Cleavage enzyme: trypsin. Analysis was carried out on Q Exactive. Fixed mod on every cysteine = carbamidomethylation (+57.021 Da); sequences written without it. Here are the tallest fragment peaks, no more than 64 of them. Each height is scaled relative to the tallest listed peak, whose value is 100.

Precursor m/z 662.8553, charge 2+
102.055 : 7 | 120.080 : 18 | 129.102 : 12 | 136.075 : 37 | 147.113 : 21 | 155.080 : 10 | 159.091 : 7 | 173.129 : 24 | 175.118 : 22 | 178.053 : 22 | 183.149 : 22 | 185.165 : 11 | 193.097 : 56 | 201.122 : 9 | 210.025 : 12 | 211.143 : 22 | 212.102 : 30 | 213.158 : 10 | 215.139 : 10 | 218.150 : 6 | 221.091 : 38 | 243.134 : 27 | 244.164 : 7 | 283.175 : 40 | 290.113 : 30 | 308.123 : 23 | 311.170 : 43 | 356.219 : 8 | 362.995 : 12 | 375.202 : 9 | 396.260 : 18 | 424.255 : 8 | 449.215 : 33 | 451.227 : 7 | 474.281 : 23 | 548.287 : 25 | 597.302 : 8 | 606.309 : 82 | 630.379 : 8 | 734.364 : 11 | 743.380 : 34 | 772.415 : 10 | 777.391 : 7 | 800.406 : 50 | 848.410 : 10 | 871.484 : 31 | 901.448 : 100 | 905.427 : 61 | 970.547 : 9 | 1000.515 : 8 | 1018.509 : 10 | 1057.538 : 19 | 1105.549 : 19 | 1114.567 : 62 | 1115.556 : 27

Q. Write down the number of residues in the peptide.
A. 13 residues in total.

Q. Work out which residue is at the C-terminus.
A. Arginine (R).

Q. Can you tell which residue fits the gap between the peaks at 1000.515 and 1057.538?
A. The residue matching the gap of 57.023 is glycine (G), residue mass 57.021.

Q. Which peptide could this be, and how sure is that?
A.
1. LPGGVTGPGDLWR: 0.99

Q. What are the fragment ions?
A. 175.118 (y1), 474.281 (y3), 743.380 (y6), 800.406 (y7), 901.448 (y8), 451.227 (y8++), 1000.515 (y9), 1057.538 (y10), 1114.567 (y11), 606.309 (y12++), 211.143 (b2), 424.255 (b5), 597.302 (y12-H2O++), 183.149 (a2), 396.260 (a5), 212.102 (internal PGG), 311.170 (internal PGGV), 159.091 (Imm-W)
Further peaks fit a co-eluting peptide: GYSLGNWVCAAK (2+), giving 147.113 (y1), 218.150 (y2), 221.091 (b2), 308.123 (b3), 449.215 (y4), 548.287 (y5), 734.364 (y6), 848.410 (y7), 905.427 (y8), 1018.509 (y9)